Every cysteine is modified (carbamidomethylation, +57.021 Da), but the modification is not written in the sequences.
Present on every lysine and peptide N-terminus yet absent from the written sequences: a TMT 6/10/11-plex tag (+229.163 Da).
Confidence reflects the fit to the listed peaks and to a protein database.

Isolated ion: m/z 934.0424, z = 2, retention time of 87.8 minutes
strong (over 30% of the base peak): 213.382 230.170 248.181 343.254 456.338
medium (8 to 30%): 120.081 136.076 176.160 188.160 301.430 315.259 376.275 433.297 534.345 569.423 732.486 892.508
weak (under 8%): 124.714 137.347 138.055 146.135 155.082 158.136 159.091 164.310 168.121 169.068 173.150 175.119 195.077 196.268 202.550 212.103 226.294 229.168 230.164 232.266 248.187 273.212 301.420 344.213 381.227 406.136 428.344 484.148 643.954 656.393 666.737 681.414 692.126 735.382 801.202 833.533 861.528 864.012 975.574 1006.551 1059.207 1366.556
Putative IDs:
1. IILYENPNFTGK | 99%
Mods: only the fixed ones | Formula: C82[13C]8H141N17[15N]2O23 | Theoretical neutral mass: 1866.0657 Da | Cleavages seen: 10 of 11 | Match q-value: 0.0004 | Measured neutral mass: 1866.070 Da | Order not fixed by the main ion series: P7-N8
Explained peaks:
* 120.08 = immonium F
* 136.08 = immonium Y
* 212.10 = int. NP
* 230.17 = tag ion
* 315.26 = a1
* 343.25 = b1
* 376.28 = y1
* 428.34 = a2
* 433.30 = y2
* 456.34 = b2
* 534.35 = y3
* 569.42 = b3
* 681.41 = y4
* 732.49 = b4
* 833.53 = a5
* 861.53 = b5
* 892.51 = y6
* 975.57 = b6
* 1006.55 = y7

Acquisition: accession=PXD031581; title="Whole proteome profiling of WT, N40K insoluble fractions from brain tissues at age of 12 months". The sample derives from Mus musculus. Experimental condition: run type: fraction series; material: hippocampus; time: 12 months of age; extract: RIPA-insoluble fraction (8 M urea, 2% SDS); tmt mix: wild type and N40K transgenic; fraction: 29. Enzyme used for proteolysis: trypsin. Acquisition: HCD on Q Exactive HF.